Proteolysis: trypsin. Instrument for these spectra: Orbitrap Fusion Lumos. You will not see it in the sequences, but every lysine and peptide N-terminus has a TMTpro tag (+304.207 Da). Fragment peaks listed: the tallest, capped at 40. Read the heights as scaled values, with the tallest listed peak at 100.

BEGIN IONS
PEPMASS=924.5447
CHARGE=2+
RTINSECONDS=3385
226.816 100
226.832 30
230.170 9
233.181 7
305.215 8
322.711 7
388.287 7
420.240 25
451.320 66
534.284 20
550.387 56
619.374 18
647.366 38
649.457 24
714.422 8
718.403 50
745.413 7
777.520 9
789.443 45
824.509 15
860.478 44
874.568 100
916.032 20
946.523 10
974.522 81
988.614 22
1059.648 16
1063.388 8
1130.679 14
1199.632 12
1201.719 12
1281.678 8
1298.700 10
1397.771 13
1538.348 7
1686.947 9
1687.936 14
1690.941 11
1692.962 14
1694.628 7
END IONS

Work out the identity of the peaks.
  451.320 y1 +K
  550.387 y2 +V
  649.457 y3 +V
  777.520 y4 +Q
  874.568 y5 +P
  988.614 y6 +N
  1059.648 y7 +A
  1130.679 y8 +A
  1201.719 y9 +A
  420.240 b1 +D
  534.284 b2 +N
  647.366 b3 +L
  718.403 b4 +A
  789.443 b5 +A
  860.478 b6 +A
  974.522 b7 +N
  1199.632 b9 +PQ
  1298.700 b10 +V
  1397.771 b11 +V
  1281.678 b10-NH3
  619.374 a3
  946.523 a7
  916.032 precursor-NH3++
  305.215 intact tag

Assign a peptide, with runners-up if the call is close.
DNLAAANPQVVK (99%)

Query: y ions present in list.
y1, y2, y3, y4, y5, y6, y7, y8 and y9.

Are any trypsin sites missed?
No, none.

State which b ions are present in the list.
b1, b2, b3, b4, b5, b6, b7, b9, b10 and b11.

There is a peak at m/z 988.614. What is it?
The ion observed at m/z 988.614 is y6. It represents the last 6 residues (NPQVVK), charge 1+.